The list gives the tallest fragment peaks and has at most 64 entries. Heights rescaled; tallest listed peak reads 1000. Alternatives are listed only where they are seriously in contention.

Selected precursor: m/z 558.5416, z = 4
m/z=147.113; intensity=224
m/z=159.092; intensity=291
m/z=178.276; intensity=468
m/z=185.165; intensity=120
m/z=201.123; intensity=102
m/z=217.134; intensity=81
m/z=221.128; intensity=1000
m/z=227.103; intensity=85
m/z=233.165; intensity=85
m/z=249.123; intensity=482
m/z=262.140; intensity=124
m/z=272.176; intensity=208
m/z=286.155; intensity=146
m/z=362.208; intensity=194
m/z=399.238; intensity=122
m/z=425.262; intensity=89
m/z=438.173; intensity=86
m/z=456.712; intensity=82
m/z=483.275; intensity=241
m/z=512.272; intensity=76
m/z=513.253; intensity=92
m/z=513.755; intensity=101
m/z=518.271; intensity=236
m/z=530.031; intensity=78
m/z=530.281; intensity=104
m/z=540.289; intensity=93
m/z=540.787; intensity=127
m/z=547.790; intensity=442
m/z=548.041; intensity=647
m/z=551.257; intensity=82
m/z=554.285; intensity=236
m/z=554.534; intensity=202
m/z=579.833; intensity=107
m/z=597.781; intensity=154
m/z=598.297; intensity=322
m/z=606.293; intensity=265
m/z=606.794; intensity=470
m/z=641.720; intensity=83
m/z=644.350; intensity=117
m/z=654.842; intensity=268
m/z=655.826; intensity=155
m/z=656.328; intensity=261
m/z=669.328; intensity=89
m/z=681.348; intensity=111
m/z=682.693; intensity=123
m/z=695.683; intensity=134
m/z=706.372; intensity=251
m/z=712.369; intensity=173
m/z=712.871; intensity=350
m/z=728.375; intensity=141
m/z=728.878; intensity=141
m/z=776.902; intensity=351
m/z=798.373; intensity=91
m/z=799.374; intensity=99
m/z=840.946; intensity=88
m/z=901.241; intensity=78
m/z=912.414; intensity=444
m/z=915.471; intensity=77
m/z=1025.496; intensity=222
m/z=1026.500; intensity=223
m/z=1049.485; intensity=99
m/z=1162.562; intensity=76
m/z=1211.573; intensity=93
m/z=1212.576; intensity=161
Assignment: [+43.0058]-AADHLKPFLDDSTLRFVDK - 0.65
Neutral mass: 2230.137 Da
Matched peaks: 147.113 [y1], 262.140 [y2], 438.173 [b4], 483.275 [y8(2+)], 512.272 [y17(4+)], 518.271 [y13(3+)], 530.031 [y18(4+)], 530.281 [y18(4+) isotope], 540.787 [y9(2+)], 551.257 [b5], 554.285 [precursor-17(4+)], 554.534 [precursor-17(4+) isotope], 598.297 [y10(2+)], 644.350 [y16(3+)], 654.842 [y11(2+)], 682.693 [y17(3+)], 695.683 [b18(3+)], 706.372 [y18(3+)], 728.375 [y12(2+)], 728.878 [y12(2+) isotope], 776.902 [y13(2+)], 840.946 [y14(2+)]

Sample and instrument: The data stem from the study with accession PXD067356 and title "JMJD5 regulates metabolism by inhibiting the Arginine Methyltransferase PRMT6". Species in the dataset: Homo sapiens and Mus musculus. Sample details: genotype: JMJD5 wild type. Proteolytic enzyme: trypsin. The measurements used Orbitrap Fusion Lumos as the mass spectrometer and HCD for fragmentation.